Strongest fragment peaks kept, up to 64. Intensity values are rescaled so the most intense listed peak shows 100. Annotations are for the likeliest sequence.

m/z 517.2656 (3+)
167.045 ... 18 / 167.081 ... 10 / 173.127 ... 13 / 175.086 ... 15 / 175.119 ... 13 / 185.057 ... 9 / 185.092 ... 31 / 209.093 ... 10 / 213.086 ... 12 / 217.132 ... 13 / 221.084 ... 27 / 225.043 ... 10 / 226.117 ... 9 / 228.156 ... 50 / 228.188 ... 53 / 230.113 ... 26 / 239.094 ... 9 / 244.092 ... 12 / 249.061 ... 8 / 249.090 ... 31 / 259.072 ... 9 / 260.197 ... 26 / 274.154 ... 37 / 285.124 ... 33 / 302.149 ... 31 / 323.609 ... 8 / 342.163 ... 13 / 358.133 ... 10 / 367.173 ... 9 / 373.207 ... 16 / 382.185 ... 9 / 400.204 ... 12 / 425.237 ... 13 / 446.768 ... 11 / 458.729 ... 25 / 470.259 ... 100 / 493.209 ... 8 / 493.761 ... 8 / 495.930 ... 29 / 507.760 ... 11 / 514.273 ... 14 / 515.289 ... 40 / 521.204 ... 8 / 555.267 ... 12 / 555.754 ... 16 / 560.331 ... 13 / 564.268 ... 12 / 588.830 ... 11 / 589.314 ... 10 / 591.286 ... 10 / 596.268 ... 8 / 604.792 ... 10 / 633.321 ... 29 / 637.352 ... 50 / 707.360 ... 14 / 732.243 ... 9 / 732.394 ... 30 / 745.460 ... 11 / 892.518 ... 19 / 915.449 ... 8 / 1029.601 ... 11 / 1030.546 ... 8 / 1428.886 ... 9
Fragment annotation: {"637.352": "y10²⁺", "515.289": "y8²⁺", "249.090": "a2", "495.930": "p-CH4SO³⁺", "260.197": "y2", "892.518": "y7", "425.237": "y10³⁺", "560.331": "y5", "213.086": "b2-CH4SO", "588.830": "y9²⁺", "446.768": "y7²⁺", "1029.601": "y8", "745.460": "y6", "259.072": "b2-H2O", "382.185": "int(PFH)", "596.268": "b9²⁺", "521.204": "b4", "493.209": "a4"}
Best match: M(+15.99)EPFHFK(+57.02)NSVIK
ID confidence: 0.90
Other possibilities: none found
Modified residues: oxidation on M1 and carbamidomethylation on K7
Elemental formula: C71H108N18O19S
Precursor mass error: -0.6 ppm
Bonds covered: 8 of 11
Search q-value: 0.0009
From protein: Plasma protease C1 inhibitor (SERPING1, P05155)
Organism: Homo sapiens
Measured neutral mass: 1548.775 Da
Order taken from the database: M1-E2, N8-S9, I11-K12

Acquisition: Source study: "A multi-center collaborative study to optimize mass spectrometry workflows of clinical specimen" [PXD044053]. Species sampled: Homo sapiens. Proteins were digested with trypsin. The fragmentation method was HCD.